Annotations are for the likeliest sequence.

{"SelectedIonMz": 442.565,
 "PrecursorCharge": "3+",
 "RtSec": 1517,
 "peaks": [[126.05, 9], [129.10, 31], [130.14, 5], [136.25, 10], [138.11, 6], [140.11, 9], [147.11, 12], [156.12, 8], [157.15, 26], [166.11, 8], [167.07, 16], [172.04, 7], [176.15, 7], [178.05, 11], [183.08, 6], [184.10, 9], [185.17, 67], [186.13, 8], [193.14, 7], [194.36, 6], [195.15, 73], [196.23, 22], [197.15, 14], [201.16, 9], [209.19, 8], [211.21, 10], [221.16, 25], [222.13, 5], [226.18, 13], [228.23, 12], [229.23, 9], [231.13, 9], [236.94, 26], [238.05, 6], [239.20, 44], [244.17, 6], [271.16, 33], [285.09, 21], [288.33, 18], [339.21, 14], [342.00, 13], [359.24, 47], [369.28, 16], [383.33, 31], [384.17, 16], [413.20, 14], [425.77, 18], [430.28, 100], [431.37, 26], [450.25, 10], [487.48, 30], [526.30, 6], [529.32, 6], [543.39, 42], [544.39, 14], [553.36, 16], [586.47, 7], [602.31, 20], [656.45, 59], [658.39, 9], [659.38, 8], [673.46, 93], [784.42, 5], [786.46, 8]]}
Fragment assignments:
y2	288.33
y3	359.24
y4	430.28
y5	543.39
y6	658.39
b2	239.20
b5	553.36
y1-18	157.15
y5-17	526.30
b2-18	221.16
b7-18(2+)	383.33
a2	211.21
y4 13C	431.37
Plausible peptides:
* THDKADDIAALR: 99%
Modified residues: none | Chemical formula: C55H92N18O20 | Monoisotopic mass: 1324.6735 Da | Matched intensity: 32% | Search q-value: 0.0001 | Protein match: Acetoacetyl-CoA synthase (MSMEG_6024, A0R511) | Protein positions: 200-211 | Protein's organism: Mycolicibacterium smegmatis | Precursor neutral mass: 1324.673 Da

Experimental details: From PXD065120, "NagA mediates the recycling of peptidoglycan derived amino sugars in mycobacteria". This one is from Mycolicibacterium smegmatis. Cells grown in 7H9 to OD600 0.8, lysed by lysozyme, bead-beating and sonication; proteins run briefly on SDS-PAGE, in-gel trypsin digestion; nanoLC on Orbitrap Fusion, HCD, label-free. Sample conditions: material: whole cells; medium: Middlebrook 7H9; time: mid-exponential phase (OD600 0.8); genotype: wild type. Digest: trypsin. Note that the instrument was Orbitrap Fusion. Expect fragment mass errors of up to 0.5 m/z.